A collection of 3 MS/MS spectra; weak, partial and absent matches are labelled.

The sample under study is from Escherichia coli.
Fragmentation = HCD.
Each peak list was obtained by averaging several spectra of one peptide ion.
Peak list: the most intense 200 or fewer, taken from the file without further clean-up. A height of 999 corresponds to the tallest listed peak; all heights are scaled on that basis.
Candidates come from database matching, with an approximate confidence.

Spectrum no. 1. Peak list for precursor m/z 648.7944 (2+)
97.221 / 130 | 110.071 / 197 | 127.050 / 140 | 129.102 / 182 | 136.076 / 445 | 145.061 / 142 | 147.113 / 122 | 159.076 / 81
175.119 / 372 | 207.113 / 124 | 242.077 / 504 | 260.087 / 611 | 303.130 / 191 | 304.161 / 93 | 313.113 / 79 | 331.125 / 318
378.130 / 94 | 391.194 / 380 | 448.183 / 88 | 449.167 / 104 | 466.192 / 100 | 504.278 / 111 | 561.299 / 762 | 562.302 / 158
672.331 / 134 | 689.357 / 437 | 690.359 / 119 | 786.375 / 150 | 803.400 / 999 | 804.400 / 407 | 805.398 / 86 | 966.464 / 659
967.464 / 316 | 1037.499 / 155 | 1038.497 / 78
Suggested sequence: GSDAYNQGLSER (confidence 0.99)
Cleavages seen: 10 of 11
Matched peaks: 803.400 -> y7+, 561.299 -> y5+, 966.464 -> y8+, 260.087 -> b3+, 242.077 -> b3-H2O+, 136.076 -> immonium Y, 689.357 -> y6+, 804.400 -> y7+ M+1, 391.194 -> y3+, 175.119 -> y1+, 331.125 -> b4+, 967.464 -> y8+ M+1, 303.130 -> a4+, 562.302 -> y5+ M+1, 1037.499 -> y9+, 786.375 -> y7-NH3+, 145.061 -> b2+, 127.050 -> b2-H2O+, 672.331 -> y6-NH3+, 690.359 -> y6+ M+1, 504.278 -> y4+, 304.161 -> y2+, 805.398 -> y7+ M+2, 313.113 -> b4-H2O+, 1038.497 -> y9+ M+1

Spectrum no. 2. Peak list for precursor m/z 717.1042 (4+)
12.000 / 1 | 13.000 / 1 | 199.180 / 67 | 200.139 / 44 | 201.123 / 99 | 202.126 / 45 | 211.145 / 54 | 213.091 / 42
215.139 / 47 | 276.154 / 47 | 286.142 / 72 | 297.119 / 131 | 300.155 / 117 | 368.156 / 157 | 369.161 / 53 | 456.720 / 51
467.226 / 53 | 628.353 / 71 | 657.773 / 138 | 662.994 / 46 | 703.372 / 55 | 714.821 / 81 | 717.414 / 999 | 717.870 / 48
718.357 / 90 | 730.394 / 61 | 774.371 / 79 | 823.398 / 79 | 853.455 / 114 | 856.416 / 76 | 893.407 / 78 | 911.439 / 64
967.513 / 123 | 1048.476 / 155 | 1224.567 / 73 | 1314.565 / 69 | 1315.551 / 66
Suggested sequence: GIEVTAANHGYLVLIGDC[Carbamidomethyl]AHQNQQEK (confidence 0.60)
Matched peaks: 657.773 -> y11++, 300.155 -> b3+, 853.455 -> b17-H2O++, 774.371 -> y6+, 893.407 -> y7-H2O+, 286.142 -> int. IGD, 1314.565 -> y11+, 1315.551 -> y11+ M+1, 911.439 -> y7+, 467.226 -> b10-NH3++, 276.154 -> y2+

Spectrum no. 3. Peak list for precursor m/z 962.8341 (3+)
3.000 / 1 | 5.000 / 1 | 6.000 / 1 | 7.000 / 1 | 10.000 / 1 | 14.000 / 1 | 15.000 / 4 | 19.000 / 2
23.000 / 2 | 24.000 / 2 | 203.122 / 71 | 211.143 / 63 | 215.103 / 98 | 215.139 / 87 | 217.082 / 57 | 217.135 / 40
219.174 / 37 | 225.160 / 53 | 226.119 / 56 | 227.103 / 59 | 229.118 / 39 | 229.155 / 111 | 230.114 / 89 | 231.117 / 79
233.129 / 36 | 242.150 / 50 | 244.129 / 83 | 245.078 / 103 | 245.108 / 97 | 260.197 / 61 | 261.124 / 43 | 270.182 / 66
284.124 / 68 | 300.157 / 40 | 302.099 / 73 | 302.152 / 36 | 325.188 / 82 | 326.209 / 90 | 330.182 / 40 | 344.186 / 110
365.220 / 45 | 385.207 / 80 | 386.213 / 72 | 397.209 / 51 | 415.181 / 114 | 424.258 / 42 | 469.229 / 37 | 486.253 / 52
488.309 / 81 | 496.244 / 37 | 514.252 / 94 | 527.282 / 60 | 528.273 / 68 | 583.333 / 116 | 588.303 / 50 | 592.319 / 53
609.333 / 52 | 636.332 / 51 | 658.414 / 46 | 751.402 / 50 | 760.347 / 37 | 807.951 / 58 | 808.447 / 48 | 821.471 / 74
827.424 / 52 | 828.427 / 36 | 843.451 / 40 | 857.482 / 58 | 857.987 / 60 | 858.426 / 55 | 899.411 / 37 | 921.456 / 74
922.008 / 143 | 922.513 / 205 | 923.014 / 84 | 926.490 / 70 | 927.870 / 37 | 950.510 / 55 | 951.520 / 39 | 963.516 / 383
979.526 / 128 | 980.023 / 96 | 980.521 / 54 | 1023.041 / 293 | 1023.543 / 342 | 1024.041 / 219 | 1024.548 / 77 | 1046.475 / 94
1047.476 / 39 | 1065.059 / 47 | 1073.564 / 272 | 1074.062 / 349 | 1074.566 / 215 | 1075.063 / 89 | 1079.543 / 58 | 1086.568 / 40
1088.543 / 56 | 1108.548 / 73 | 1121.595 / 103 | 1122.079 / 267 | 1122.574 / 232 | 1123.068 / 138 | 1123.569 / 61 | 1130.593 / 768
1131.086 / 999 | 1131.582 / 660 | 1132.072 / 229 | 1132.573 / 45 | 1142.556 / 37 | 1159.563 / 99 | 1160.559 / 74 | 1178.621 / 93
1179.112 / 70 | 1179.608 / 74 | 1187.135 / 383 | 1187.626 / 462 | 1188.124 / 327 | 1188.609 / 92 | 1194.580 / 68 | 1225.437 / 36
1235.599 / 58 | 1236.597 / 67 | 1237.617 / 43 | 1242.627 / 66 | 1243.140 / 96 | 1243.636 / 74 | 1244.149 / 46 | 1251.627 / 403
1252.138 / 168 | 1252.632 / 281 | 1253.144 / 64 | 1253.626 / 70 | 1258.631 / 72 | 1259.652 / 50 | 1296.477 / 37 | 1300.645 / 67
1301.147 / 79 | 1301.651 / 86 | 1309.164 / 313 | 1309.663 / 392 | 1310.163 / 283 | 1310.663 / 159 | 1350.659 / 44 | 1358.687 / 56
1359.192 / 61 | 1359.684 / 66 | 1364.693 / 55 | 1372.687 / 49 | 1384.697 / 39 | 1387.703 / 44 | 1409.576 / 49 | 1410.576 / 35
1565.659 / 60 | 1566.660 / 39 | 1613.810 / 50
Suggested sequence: GLVDEINTSDEVILSLMEGREVVNVR (confidence 0.99)
Cleavages seen: 14 of 25
Matched peaks: 1131.086 -> y20++ M+1, 1130.593 -> y20++, 1131.582 -> y20++ M+2, 1187.626 -> y21++ M+1, 1251.627 -> y22++, 1309.663 -> y23++ M+1, 1187.135 -> y21++, 1074.062 -> y19++ M+1, 1023.543 -> y18++ M+1, 1188.124 -> y21++ M+2, 1309.164 -> y23++, 1023.041 -> y18++, 1310.163 -> y23++ M+2, 1252.632 -> y22++ M+2, 1073.564 -> y19++, 1122.079 -> y20-NH3++, 1122.574 -> y20-NH3++ M+1, 1132.072 -> y20++ M+3, 1024.041 -> y18++ M+2, 1074.566 -> y19++ M+2, 922.513 -> y16++ M+1, 1252.138 -> y22++ M+1, 1310.663 -> y23++ M+3, 922.008 -> y16++, 1123.068 -> y20-NH3++ M+2, 979.526 -> y17++, 245.078 -> int. DE, 1121.595 -> y20-H2O++, 215.103 -> int. VD, 980.023 -> y17++ M+1, 1243.140 -> y22-H2O++ M+1, 514.252 -> b5+, 1178.621 -> y21-NH3++, 1188.609 -> y10+, 1075.063 -> y19++ M+3, 1301.651 -> y23-NH3++ M+2, 923.014 -> y16++ M+2, 385.207 -> b4+, 1301.147 -> y23-NH3++ M+1, 1024.548 -> y18++ M+3, 1179.608 -> y21-NH3++ M+2, 1243.636 -> y22-H2O++ M+2, 1179.112 -> y21-NH3++ M+1, 1300.645 -> y23-NH3++, 1242.627 -> y22-H2O++, 270.182 -> b3+, 1359.684 -> y24++ M+2, 1253.144 -> y22++ M+3, 1123.569 -> y20-NH3++ M+3, 1359.192 -> y24++ M+1, 857.987 -> y15++ M+1, 807.951 -> y14++, 857.482 -> y15++, 217.082 -> int. DE-CO, 1358.687 -> y24++, 980.521 -> y17++ M+2, 486.253 -> a5+, 609.333 -> b6-H2O+, 751.402 -> y13++, 808.447 -> y14++ M+1, 1065.059 -> y19-NH3++, 1244.149 -> y22-H2O++ M+3, 1086.568 -> b20++, 229.118 -> int. EV, 496.244 -> b5-H2O+, 1142.556 -> b21-NH3++